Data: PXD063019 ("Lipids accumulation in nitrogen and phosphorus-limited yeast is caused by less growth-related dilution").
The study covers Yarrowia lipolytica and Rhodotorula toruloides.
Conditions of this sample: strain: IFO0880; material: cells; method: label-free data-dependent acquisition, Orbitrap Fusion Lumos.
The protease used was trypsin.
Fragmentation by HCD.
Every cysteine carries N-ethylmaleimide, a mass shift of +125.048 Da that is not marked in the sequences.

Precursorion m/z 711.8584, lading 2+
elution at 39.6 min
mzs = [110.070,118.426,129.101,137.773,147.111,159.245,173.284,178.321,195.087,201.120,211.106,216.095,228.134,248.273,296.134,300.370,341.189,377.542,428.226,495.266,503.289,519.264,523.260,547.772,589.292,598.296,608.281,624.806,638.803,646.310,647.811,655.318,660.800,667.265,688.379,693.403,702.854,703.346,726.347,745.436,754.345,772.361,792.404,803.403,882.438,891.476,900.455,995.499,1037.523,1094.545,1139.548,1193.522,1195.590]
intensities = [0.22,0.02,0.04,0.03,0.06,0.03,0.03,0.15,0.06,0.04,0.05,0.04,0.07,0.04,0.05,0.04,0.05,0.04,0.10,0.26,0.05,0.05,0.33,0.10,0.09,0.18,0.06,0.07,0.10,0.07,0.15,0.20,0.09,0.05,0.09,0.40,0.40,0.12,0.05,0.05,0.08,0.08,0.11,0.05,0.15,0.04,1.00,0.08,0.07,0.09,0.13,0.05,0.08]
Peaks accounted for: y8 900.455 | prec-H2O 2+ 702.854 | b5 523.260 | a5 495.266 | imm H 110.070 | y12 2+ 655.318 | y11 2+ 598.296 | y8-H2O 882.438 | b11 1139.548 | prec-NH3 2+ 703.346 | y4 428.226 | b12 2+ 638.803 | y10 2+ 547.772 | y10 1094.545 | y11-H2O 2+ 589.292 | y6 688.379 | y11 1195.590 | b9 995.499 | b2 228.134 | y12-H2O 2+ 646.310 | y9 1037.523 | int(GH) 195.087 | y1 147.111 | y9 2+ 519.264 | int(TGH) 296.134 | y7 803.403 | y3 341.189 | b2-NH3 211.106 | y1-H2O 129.101
Ranked matches:
* INTGHPDFISGHK - 0.99
Precursor error: -2.0 ppm
Intensity explained: 71%
Cleavages seen: 11 of 12